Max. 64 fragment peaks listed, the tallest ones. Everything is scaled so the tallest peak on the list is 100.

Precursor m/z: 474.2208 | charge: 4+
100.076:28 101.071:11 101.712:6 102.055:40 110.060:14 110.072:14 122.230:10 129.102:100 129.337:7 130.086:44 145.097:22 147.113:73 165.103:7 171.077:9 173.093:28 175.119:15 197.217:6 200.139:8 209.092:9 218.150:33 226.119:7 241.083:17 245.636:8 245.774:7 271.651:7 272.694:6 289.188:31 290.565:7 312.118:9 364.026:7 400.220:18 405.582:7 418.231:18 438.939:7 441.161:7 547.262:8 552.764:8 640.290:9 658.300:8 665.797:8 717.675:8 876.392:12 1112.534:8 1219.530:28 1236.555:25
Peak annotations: y1 at 147.113 | y2 at 218.150 | y3 at 289.188 | y3++ at 145.097 | y4 at 418.231 | b2 at 173.093 | b9++ at 552.764 | b10 at 1219.530 | y1-H2O at 129.102 | y1-NH3 at 130.086 | y2-H2O at 200.139 | y4-H2O at 400.220 | y6-NH3 at 658.300 | b11-NH3++ at 665.797 | imm(Q) at 101.071 | imm(E) at 102.055
Top candidate: ATNKQM[Oxidation]REEDQEEAAK
Certainty: 0.99
Theoretical neutral mass: 1892.8534 Da | Precursor error: +0.4 ppm | Intensity explained: 62% | Order taken from the database: A1-T2, N3-E9, Q11-E12

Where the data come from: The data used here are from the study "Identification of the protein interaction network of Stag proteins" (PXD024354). The sample was taken from Homo sapiens. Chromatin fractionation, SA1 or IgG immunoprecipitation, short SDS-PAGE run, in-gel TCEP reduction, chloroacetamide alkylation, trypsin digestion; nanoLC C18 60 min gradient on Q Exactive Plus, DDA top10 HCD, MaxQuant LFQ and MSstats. Sample details: strain: HCT116 RAD21-mAID-mClover OsTIR1; material: chromatin-bound protein immunoprecipitate. The proteins underwent trypsin digestion. Processing: isotope clusters collapsed and converted to charge 1; other peaks left as measured.